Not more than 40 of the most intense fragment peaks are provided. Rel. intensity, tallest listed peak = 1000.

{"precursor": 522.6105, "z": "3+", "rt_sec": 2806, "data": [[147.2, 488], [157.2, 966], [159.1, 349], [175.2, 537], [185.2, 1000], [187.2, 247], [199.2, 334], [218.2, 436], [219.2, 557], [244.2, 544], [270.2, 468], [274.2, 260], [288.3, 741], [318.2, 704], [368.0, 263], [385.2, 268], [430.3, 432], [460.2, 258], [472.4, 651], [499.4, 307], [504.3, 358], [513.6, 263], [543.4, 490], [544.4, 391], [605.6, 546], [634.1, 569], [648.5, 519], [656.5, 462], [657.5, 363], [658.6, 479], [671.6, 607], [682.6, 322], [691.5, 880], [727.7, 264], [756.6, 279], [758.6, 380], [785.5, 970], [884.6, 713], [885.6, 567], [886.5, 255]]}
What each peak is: y1 (147.2), a2 (157.2), b2 (185.2), y2 (218.2), y5^2 (274.2), b9^2 (460.2), y9^2 (499.4), y11^2 (605.6), y12^2 (634.1), y6 (648.5), y13^2 (691.5), y7 (785.5), y8 (884.6)
What it could be:
  LADGPDIVHTETVAK (confidence 99%)
Chemical formula: C68H112N18O24
Calculated mass: 1564.8097 Da
Matched intensity: 41%
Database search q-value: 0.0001
Source protein: Acyl-CoA dehydrogenase, putative (DR_A0196, Q9RYW0)
Location: 385-399
Species: Deinococcus radiodurans
Neutral mass: 1564.810 Da

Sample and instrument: Protease for the digest: trypsin. MS/MS fragmentation: HCD. MS2 resolution: low (0.5 m/z tolerance).